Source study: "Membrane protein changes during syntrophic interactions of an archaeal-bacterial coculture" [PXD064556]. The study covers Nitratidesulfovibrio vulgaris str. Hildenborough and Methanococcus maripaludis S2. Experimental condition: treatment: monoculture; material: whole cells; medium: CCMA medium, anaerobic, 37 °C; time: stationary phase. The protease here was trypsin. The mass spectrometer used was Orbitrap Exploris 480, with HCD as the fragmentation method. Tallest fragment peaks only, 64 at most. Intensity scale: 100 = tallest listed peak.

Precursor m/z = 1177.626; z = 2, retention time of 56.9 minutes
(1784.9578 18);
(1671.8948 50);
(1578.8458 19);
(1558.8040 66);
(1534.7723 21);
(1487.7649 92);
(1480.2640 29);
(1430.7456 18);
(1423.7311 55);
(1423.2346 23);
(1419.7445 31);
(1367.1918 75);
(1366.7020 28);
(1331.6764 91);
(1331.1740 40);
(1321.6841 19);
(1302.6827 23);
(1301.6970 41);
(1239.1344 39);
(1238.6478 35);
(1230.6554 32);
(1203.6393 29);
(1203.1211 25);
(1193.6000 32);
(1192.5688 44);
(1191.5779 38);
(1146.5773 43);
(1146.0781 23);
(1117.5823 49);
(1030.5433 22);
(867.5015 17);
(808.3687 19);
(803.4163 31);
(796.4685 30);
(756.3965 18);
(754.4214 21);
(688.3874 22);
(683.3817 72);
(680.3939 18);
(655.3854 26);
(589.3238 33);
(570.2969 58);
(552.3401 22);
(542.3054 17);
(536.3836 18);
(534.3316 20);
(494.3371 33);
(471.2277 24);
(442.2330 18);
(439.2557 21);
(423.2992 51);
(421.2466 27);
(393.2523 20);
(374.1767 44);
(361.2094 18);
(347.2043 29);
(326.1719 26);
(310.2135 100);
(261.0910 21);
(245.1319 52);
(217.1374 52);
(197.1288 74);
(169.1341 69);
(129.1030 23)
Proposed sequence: LMEPVILAGEALSNIDVDIDVK
Assignment confidence: strong
Mods: none
Chemical formula: C104H176N24O35S
Matched intensity: 50%
Backbone bonds with an ion: 16 of 21
Source protein: Small ribosomal subunit protein uS9 (rps9, Q6LXM5)
Residues: 45-66
Organism: Methanococcus maripaludis
Measured neutral mass: 2353.237 Da
Fragment matches: 129.10 y(1)-H2O, 217.14 a(2), 245.13 b(2), 310.21 internal-PVI, 326.17 internal-EPV, 361.21 y(3), 374.18 b(3), 423.30 internal-PVIL, 439.26 internal-EPVI, 442.23 internal-NIDV, 471.23 b(4), 494.34 internal-PVILA, 542.31 a(5), 570.30 b(5), 589.32 y(5), 655.39 a(6), 683.38 b(6), 688.39 y(6), 796.47 b(7), 803.42 y(7), 867.50 b(8), 1030.54 y(9), 1117.58 y(10), 1230.66 y(11), 1301.70 y(12), 1430.75 y(13), 1487.76 y(14), 1558.80 y(15), 1671.89 y(16), 1784.96 y(17)